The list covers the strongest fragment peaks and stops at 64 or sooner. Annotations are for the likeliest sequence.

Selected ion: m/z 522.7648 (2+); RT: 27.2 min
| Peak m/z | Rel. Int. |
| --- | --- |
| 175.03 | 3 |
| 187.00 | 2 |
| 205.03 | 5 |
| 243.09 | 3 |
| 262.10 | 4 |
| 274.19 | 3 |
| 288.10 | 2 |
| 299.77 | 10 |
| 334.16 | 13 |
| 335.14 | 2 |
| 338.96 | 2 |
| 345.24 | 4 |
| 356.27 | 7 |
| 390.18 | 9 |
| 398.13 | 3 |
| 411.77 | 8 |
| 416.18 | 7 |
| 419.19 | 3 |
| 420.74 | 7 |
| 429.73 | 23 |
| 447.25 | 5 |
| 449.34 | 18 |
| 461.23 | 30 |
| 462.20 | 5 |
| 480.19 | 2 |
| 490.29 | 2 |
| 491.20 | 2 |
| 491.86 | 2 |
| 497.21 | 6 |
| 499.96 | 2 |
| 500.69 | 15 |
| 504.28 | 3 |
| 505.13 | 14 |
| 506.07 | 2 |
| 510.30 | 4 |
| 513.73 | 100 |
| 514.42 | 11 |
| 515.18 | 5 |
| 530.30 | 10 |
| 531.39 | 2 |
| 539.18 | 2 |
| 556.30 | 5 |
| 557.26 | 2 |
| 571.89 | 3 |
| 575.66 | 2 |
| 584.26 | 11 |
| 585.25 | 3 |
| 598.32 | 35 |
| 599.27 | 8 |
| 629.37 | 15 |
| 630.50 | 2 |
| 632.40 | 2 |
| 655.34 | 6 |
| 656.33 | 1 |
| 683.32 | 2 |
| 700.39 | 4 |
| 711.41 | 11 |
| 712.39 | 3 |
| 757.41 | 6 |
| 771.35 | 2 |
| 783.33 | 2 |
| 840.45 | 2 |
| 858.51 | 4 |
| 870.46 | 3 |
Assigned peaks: y1 +R 175.03; y2 +S 262.10; y3 +Q 390.18; y4 +A 461.23; y5 +H 598.32; y5²⁺ 299.77; y6 +L 711.41; y6²⁺ 356.27; y7²⁺ +E 420.74; y8²⁺ +G 449.34; b2 +FG 205.03; b3 +E 334.16; b4 +L 447.25; b5 +H 584.26; b6 +A 655.34; b8 +QS 870.46; y7-H2O²⁺ 411.77; a4 419.19; a5 556.30; precursor-H2O²⁺ 513.73; y4 M+1 462.20; b5 M+1 585.25; y5 M+1 599.27; b6 M+1 656.33; y6 M+1 712.39
Interpretation: FGELHAQSR (secure, 99%)
Mods: none
Formula: C45H69N15O14
Precursor mass error: +0.2 ppm
Explained intensity: 64%
Backbone bonds with an ion: 8 of 8
Protein: Alpha-glucan phosphorylase (BAE27_13410, A0A1E7YJX5)
Residues: 742-750
Neutral mass: 1043.515 Da

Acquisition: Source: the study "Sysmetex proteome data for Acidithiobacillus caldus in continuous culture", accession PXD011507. Sampled organism(s): Acidithiobacillus caldus. Sample details: strain: DSM 8584; genome: GCF_000175575.2; setting: axenic continuous culture, 38 °C; medium: Mackintosh basal salt medium with 5 mM potassium tetrathionate, pH 2.0. The protein sample was treated with trypsin for digestion. Instrument used: LTQ Orbitrap Elite. Fragmentation used: CID. Expect fragment mass errors of up to 0.5 m/z.